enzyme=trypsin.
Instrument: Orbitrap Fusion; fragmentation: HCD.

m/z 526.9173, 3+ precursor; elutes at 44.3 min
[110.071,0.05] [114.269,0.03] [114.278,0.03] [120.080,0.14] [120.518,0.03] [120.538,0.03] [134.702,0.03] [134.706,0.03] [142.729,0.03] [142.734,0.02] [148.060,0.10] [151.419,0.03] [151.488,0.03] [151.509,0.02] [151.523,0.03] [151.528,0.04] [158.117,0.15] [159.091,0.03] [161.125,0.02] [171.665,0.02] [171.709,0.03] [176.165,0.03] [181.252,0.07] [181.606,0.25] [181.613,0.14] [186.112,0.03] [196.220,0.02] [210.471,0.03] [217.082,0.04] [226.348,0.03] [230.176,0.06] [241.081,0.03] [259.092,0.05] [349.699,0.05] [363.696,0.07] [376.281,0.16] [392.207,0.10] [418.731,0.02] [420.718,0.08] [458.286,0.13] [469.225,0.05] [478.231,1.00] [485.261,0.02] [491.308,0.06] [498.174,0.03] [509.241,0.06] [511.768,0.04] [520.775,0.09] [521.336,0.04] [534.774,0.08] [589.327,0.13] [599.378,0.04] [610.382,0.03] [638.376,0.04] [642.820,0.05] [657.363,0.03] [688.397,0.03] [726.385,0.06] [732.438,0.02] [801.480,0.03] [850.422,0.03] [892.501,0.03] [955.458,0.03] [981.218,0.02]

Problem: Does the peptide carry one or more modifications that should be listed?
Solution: Yes. Mods: a TMT 6/10/11-plex tag on the N-terminus.

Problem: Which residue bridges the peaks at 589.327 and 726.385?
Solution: Delta = 137.058; match: histidine (H) (residue mass 137.059).

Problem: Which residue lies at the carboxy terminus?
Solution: Glutamate, i.e. E.

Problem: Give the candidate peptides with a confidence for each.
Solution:
1. (tmt)-IDMHGGDLFSEE | 99%

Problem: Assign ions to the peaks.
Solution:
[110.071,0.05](imm. H) [114.269,0.03](unassigned) [114.278,0.03](unassigned) [120.080,0.14](imm. F) [120.518,0.03](unassigned) [120.538,0.03](unassigned) [134.702,0.03](unassigned) [134.706,0.03](unassigned) [142.729,0.03](unassigned) [142.734,0.02](unassigned) [148.060,0.10](y(1)) [151.419,0.03](unassigned) [151.488,0.03](unassigned) [151.509,0.02](unassigned) [151.523,0.03](unassigned) [151.528,0.04](unassigned) [158.117,0.15](unassigned) [159.091,0.03](unassigned) [161.125,0.02](unassigned) [171.665,0.02](unassigned) [171.709,0.03](unassigned) [176.165,0.03](unassigned) [181.252,0.07](unassigned) [181.606,0.25](unassigned) [181.613,0.14](unassigned) [186.112,0.03](unassigned) [196.220,0.02](unassigned) [210.471,0.03](unassigned) [217.082,0.04](int. SE) [226.348,0.03](unassigned) [230.176,0.06](unassigned) [241.081,0.03](unassigned) [259.092,0.05](y(2)-18) [349.699,0.05](unassigned) [363.696,0.07](b(4)^2+) [376.281,0.16](unassigned) [392.207,0.10](b(5)^2+) [418.731,0.02](unassigned) [420.718,0.08](b(6)^2+) [458.286,0.13](b(2)) [469.225,0.05](b(7)-18^2+) [478.231,1.00](b(7)^2+) [485.261,0.02](unassigned) [491.308,0.06](unassigned) [498.174,0.03](unassigned) [509.241,0.06](unassigned) [511.768,0.04](unassigned) [520.775,0.09](unassigned) [521.336,0.04](unassigned) [534.774,0.08](b(8)^2+) [589.327,0.13](b(3)) [599.378,0.04](unassigned) [610.382,0.03](unassigned) [638.376,0.04](unassigned) [642.820,0.05](b(10)-18^2+) [657.363,0.03](unassigned) [688.397,0.03](unassigned) [726.385,0.06](b(4)) [732.438,0.02](unassigned) [801.480,0.03](unassigned) [850.422,0.03](unassigned) [892.501,0.03](unassigned) [955.458,0.03](b(7)) [981.218,0.02](unassigned)

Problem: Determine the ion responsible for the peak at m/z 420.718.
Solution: m/z 420.718 is assigned as b(6)^2+, that is, the first 6 residues (IDMHGG), charge 2+.

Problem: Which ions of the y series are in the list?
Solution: y1.

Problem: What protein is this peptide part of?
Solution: Cell shape-determining protein MreB (mreB, P0A9X4), residues 336 to 347.

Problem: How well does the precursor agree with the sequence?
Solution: theoretical_mz=526.9151; error=+4.2 ppm.